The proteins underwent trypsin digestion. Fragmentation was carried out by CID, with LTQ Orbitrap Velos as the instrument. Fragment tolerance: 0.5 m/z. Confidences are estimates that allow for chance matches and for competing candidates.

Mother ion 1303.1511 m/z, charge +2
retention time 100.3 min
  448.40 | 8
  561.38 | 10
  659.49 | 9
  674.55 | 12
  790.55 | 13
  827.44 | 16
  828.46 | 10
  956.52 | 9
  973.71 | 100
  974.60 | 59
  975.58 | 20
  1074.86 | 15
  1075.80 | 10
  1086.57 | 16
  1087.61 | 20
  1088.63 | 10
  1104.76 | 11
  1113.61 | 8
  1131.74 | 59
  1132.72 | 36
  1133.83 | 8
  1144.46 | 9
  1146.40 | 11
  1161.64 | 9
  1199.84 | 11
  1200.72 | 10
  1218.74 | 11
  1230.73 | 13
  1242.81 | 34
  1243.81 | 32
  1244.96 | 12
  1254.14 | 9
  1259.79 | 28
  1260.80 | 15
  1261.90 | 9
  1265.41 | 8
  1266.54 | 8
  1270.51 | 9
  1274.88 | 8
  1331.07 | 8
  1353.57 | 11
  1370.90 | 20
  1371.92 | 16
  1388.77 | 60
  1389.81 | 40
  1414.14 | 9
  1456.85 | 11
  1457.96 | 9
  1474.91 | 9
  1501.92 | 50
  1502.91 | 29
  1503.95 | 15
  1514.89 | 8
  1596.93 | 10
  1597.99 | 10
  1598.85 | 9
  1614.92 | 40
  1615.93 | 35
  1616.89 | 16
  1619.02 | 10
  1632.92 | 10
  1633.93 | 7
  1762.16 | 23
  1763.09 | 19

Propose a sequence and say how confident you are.
QWSEGQQFLLEQGTPSDILGMLK (0.99)

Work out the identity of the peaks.
y9 at 973.71 | y13 at 1388.77 | y9 isotope at 974.60 | y11 at 1131.74 | y14 at 1501.92 | y13 isotope at 1389.81 | y15 at 1614.92 | y11 isotope at 1132.72 | y15 isotope at 1615.93 | y14 isotope at 1502.91 | y12 at 1259.79 | y16 at 1762.16 | b9-NH3 at 1087.61 | y13-H2O at 1370.90 | y16 isotope at 1763.09 | b7-NH3 at 827.44 | y13-H2O isotope at 1371.92 | b9-H2O at 1086.57 | y10 at 1074.86 | y12 isotope at 1260.80 | y6 at 674.55 | b12-H2O at 1456.85 | y21²⁺ at 1146.40 | b10-H2O at 1199.84 | b9 at 1104.76 | y15-H2O at 1596.93 | b7-NH3 isotope at 828.46 | b9-NH3 isotope at 1088.63 | y10 isotope at 1075.80 | b14 at 1632.92 | y15-H2O isotope at 1597.99 | y5 at 561.38 | b12-H2O isotope at 1457.96 | b12 at 1474.91 | y4 at 448.40 | b13-NH3 at 1514.89 | b14 isotope at 1633.93

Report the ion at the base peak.
m/z 973.71 is labelled y9, which refers to the last 9 residues (PSDILGMLK), charge 1+.